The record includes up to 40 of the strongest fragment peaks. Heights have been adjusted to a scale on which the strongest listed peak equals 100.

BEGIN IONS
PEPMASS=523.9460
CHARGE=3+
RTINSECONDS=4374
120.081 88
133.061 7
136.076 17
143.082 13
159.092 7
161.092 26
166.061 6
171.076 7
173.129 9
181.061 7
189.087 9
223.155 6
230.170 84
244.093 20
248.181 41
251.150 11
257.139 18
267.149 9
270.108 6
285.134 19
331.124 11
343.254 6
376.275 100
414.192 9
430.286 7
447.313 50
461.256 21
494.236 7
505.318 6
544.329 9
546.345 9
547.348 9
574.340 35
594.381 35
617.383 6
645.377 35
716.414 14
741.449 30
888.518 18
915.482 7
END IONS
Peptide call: TSDQIHFFFAK(+229.16)
Confidence: almost certain
Mods: a TMT 6/10/11-plex tag on K11 | Error: -1.8 ppm | Share of listed intensity explained: 68% | Bonds covered: 6 of 10 | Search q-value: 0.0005 | Observed mass: 1568.816 Da
Assignments:
120.08	immonium F
161.09	a2
171.08	b2-H2O
189.09	b2
223.16	IH-CO internal
230.17	whole tag
244.09	DQ internal
251.15	IH internal
257.14	HF-CO internal
285.13	HF internal
331.12	SDQ internal
376.28	y1
430.29	y2-NH3
447.31	y2
461.26	y9(3+)
494.24	DQIH internal
594.38	y3
741.45	y4
888.52	y5

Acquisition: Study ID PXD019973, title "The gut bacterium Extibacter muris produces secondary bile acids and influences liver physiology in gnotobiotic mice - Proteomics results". The sample comes from Mus musculus. Digestion enzyme: trypsin. What were the spectra measured on? Q Exactive HF.